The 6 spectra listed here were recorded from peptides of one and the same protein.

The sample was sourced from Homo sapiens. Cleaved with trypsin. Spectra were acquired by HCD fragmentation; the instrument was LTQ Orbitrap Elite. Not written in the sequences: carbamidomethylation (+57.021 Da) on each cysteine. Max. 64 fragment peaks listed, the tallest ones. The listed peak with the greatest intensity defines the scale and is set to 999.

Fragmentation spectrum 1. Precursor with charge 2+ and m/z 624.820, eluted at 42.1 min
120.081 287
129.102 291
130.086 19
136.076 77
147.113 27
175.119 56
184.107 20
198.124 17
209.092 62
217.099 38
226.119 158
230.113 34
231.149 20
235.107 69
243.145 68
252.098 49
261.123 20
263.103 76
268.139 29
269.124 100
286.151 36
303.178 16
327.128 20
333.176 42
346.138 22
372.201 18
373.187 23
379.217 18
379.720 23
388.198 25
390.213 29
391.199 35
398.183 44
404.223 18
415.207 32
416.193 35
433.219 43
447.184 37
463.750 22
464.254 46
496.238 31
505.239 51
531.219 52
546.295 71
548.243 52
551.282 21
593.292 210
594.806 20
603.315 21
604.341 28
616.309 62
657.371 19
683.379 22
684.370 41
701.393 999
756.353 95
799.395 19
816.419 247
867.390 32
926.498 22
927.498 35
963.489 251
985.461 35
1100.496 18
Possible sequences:
1) [+43.0058]-NKFDPSLTQR - strong
Interpreted peaks: 175.119 y1+ +R, 303.178 y2+ +Q, 404.223 y3+ +T, 604.341 y5+ +SL, 701.393 y6+ +P, 816.419 y7+ +D, 963.489 y8+ +F, 546.295 y9++ +K, 286.151 b2+ +[+43.0058]-NK, 433.219 b3+ +F, 548.243 b4+ +D, 683.379 y6-H2O+, 684.370 y6-NH3+, 799.395 y7-NH3+, 268.139 b2-H2O+, 269.124 b2-NH3+, 415.207 b3-H2O+, 416.193 b3-NH3+, 531.219 b4-NH3+, 616.309 precursor-NH3++, 230.113 int(TQ), 235.107 int(FD-CO), 263.103 int(FD), 391.199 int(KFD), 447.184 int(FDPS), 120.081 Imm-F

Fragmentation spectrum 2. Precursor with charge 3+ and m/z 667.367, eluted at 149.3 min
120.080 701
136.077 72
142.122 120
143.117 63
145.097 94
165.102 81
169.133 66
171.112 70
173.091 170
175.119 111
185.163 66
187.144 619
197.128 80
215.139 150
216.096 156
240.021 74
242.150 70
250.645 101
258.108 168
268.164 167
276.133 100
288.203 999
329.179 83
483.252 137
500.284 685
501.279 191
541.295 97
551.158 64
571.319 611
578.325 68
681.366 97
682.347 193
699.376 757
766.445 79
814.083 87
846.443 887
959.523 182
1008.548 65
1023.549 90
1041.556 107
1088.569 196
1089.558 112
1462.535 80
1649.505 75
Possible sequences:
1) ATLSQLGLQELFQAPDLR - very strong
Interpreted peaks: 175.119 y1+ +R, 288.203 y2+ +L, 500.284 y4+ +PD, 250.645 y4++, 571.319 y5+ +A, 699.376 y6+ +Q, 846.443 y7+ +F, 959.523 y8+ +L, 1088.569 y9+ +E, 173.091 b2+ +AT, 1041.556 b10+, 681.366 y6-H2O+, 682.347 y6-NH3+, 268.164 b3-H2O+, 483.252 b5-H2O+, 766.445 b8-H2O+, 1023.549 b10-H2O+, 145.097 a2+, 143.117 int(LG-CO), 171.112 int(LG), 187.144 int(TL-CO), 197.128 int(TL-H2O), 215.139 int(TL), 216.096 int(SQ), 242.150 int(QL), 258.108 int(QE), 276.133 int(FQ), 329.179 int(LSQ), 120.080 Imm-F

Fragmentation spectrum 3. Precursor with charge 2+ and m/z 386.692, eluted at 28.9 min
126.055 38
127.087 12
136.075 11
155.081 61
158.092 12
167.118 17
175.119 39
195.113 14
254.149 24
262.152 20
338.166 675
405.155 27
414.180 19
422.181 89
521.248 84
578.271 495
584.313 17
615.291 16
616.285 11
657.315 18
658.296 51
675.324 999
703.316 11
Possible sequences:
1) PPGVCSR - very strong
Interpreted peaks: 175.119 y1+ +R, 262.152 y2+ +S, 422.181 y3+ +C, 521.248 y4+ +V, 578.271 y5+ +G, 675.324 y6+ +P, 338.166 y6++, 195.113 b2+ +PP, 158.092 y1-NH3+, 405.155 y3-NH3+, 657.315 y6-H2O+, 658.296 y6-NH3+, 167.118 a2+, 127.087 int(PG-CO), 155.081 int(PG), 254.149 int(PGV), 414.180 int(PGVC)

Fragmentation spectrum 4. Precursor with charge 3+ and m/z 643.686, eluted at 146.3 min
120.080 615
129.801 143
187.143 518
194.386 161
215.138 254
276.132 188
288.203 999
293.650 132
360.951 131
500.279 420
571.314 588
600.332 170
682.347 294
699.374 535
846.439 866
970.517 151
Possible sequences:
1) TLSQLGLQELFQAPDLR - very strong
Interpreted peaks: 288.203 y2+ +LR, 500.279 y4+ +PD, 571.314 y5+ +A, 699.374 y6+ +Q, 846.439 y7+ +F, 215.138 b2+ +TL, 600.332 b6+, 970.517 b9+ +LQE, 682.347 y6-NH3+, 187.143 a2+, 276.132 int(FQ), 120.080 Imm-F

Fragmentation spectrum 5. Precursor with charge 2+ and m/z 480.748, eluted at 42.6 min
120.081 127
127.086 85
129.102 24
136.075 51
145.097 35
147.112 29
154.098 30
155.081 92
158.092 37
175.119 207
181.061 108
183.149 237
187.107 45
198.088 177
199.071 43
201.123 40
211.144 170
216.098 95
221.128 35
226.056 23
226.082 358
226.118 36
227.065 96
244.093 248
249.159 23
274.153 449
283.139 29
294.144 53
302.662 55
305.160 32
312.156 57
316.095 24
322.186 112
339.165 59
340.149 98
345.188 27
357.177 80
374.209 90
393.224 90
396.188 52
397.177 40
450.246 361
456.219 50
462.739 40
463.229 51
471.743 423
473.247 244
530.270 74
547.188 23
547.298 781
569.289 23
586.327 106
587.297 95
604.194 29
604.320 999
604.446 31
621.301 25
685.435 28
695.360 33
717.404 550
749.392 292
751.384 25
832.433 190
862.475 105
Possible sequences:
1) QDLGPGAFR - very strong
Interpreted peaks: 175.119 y1+ +R, 322.186 y2+ +F, 393.224 y3+ +A, 450.246 y4+ +G, 547.298 y5+ +P, 274.153 y5++, 604.320 y6+ +G, 302.662 y6++, 717.404 y7+ +L, 832.433 y8+ +D, 244.093 b2+ +QD, 357.177 b3+ +L, 158.092 y1-NH3+, 305.160 y2-NH3+, 530.270 y5-NH3+, 587.297 y6-NH3+, 226.082 b2-H2O+, 227.065 b2-NH3+, 339.165 b3-H2O+, 340.149 b3-NH3+, 396.188 b4-H2O+, 621.301 b7-H2O+, 216.098 a2+, 471.743 precursor-H2O++, 127.086 int(GP-CO), 155.081 int(GP), 226.118 int(PGA), 283.139 int(GPGA), 120.081 Imm-F

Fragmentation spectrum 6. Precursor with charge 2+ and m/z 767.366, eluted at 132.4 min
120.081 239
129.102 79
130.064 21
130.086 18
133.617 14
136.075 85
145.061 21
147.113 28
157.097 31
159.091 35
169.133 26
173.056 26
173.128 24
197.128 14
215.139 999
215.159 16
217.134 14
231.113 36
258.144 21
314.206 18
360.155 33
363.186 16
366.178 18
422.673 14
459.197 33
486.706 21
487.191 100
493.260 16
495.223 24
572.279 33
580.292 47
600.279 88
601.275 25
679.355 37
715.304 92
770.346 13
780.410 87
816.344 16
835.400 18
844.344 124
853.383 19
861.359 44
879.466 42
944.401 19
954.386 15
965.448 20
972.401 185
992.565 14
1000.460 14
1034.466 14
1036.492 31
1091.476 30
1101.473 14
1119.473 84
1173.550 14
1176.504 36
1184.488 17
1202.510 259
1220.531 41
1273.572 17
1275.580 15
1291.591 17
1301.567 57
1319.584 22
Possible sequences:
1) DSFHLDEQFTVPV - very strong
Interpreted peaks: 215.139 y2+ +PV, 314.206 y3+ +V, 487.191 b4+, 600.279 b5+ +L, 715.304 b6+ +D, 844.344 b7+ +E, 422.673 b7++, 972.401 b8+ +Q, 486.706 b8++, 1119.473 b9+ +F, 1220.531 b10+ +T, 1319.584 b11+ +V, 197.128 y2-H2O+, 954.386 b8-H2O+, 1101.473 b9-H2O+, 1202.510 b10-H2O+, 1301.567 b11-H2O+, 459.197 a4+, 572.279 a5+, 1091.476 a9+, 1291.591 a11+, 366.178 int(HLD), 495.223 int(HLDE), 120.081 Imm-F

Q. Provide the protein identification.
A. Alpha-2-antiplasmin (SERPINF2, P08697).

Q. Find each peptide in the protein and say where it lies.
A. PPGVCSR (66-72), QDLGPGAFR (153-161), NKFDPSLTQR (243-252), DSFHLDEQFTVPV (253-265), ATLSQLGLQELFQAPDLR (349-366), TLSQLGLQELFQAPDLR (350-366).

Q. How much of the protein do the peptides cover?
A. 12% coverage, from 57 of 491 residues.